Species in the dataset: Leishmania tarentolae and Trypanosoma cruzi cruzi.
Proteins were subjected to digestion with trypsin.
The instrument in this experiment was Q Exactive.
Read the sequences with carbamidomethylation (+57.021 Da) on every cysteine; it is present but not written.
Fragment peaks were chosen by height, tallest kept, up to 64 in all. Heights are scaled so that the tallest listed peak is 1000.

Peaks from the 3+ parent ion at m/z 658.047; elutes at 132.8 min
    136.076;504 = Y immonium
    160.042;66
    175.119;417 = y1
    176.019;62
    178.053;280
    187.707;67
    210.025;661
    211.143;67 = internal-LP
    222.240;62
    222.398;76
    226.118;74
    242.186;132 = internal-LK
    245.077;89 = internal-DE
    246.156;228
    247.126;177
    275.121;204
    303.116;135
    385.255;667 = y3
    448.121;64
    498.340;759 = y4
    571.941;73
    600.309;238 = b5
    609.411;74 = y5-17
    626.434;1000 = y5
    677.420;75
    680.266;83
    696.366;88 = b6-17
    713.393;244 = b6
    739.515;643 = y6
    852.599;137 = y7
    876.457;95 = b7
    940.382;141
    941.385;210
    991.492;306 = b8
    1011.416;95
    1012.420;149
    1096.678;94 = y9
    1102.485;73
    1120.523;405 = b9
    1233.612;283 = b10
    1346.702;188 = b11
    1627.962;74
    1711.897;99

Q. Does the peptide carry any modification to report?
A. The answer is no.

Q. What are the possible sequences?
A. {"QLRSDIYDELLKLPLR": "near certain, 99%"}

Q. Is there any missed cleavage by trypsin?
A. Missed cleavage count: 2; located after R3 and K12.

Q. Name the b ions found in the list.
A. b5, b6, b7, b8, b9, b10 and b11.

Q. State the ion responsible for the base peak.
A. That peak, m/z 626.434, is y5: the last 5 residues (KLPLR), charge 1+.

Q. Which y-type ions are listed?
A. y1, y3, y4, y5, y6, y7 and y9.